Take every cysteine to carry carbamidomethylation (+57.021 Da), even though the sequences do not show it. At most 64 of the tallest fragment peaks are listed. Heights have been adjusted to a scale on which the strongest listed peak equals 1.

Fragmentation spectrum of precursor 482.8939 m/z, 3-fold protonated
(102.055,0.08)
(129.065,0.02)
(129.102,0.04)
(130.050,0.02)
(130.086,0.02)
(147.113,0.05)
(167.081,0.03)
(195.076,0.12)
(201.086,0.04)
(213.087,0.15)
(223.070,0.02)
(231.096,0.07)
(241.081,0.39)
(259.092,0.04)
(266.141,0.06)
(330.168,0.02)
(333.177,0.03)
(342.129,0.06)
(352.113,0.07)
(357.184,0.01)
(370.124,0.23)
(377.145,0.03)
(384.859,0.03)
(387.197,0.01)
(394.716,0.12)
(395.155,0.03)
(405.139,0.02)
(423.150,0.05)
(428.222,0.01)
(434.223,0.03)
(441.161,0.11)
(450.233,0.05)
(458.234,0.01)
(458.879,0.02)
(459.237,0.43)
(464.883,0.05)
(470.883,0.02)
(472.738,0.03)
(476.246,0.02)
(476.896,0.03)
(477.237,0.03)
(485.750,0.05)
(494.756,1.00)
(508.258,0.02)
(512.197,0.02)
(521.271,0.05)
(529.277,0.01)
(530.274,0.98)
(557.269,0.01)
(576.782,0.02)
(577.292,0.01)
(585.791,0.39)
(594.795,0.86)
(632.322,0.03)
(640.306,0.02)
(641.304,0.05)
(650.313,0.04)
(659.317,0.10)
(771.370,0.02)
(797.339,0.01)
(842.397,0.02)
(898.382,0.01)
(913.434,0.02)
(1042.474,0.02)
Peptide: EEEAAERTPTGEK
Match confidence: 0.99
Monoisotopic mass: 1445.6634 Da
Precursor mass error: -2.4 ppm
Peak assignments: 102.055 [a1], 129.102 [y1-H2O], 130.086 [y1-NH3], 147.113 [y1], 201.086 [internal EA], 231.096 [a2], 241.081 [b2-H2O], 259.092 [b2], 266.141 [y5²⁺], 333.177 [y3], 370.124 [b3-H2O], 387.197 [internal ERT], 394.716 [y7²⁺], 428.222 [internal AAER], 434.223 [y4], 441.161 [b4-H2O], 450.233 [y8-H2O²⁺], 458.234 [internal AERT], 459.237 [y8²⁺], 476.896 [prec-H2O³⁺], 485.750 [y9-H2O²⁺], 494.756 [y9²⁺], 512.197 [b5-H2O], 521.271 [y10-H2O²⁺], 530.274 [y10²⁺], 585.791 [y11-H2O²⁺], 594.795 [y11²⁺], 632.322 [y6], 650.313 [y12-H2O²⁺], 659.317 [y12²⁺], 797.339 [b7-H2O], 898.382 [b8-H2O]

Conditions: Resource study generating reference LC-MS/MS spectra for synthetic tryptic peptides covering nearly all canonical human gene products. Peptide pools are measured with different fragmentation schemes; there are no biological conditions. The sample: run type: standard. Fragmented using HCD. These are synthetic peptides, not a digest.